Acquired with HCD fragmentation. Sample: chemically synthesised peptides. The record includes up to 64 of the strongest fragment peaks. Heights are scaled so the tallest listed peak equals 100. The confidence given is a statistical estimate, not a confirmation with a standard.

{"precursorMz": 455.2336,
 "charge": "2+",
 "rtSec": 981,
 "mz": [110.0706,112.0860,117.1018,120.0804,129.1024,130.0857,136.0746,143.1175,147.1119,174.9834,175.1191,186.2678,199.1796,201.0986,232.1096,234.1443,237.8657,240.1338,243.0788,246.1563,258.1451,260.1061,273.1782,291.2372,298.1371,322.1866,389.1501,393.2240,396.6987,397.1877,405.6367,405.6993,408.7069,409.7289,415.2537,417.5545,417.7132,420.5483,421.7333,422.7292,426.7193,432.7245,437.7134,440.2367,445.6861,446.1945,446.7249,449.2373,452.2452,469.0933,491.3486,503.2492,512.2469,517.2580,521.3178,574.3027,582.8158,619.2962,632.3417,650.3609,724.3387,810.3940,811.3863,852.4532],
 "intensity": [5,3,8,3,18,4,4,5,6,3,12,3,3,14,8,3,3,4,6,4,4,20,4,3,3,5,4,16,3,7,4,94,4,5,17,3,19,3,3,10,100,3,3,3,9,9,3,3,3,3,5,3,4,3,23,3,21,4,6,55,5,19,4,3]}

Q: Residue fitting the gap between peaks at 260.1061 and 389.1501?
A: The separation is 129.0440, consistent with glutamate (E) at residue mass 129.0426.

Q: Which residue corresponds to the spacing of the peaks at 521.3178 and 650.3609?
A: Here the gap is 129.0431, a match for glutamate (E) with its residue mass of 129.0426.

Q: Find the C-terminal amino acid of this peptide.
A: Arginine, symbol R.

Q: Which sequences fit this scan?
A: VC[Carbamidomethyl]EKAFR [0.99]

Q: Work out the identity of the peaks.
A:
| m/z | ion |
|---|---|
| 112.0860 | Imm-R-NH3 |
| 120.0804 | Imm-F |
| 175.1191 | y1 |
| 232.1096 | a2 |
| 240.1338 | internal EK-H2O |
| 258.1451 | internal EK |
| 260.1061 | b2 |
| 322.1866 | y2 |
| 389.1501 | b3 |
| 393.2240 | y3 |
| 396.6987 | y6-H2O++ |
| 397.1877 | y6-NH3++ |
| 405.6993 | y6++ |
| 446.7249 | p-NH3++ |
| 521.3178 | y4 |
| 650.3609 | y5 |
| 810.3940 | y6 |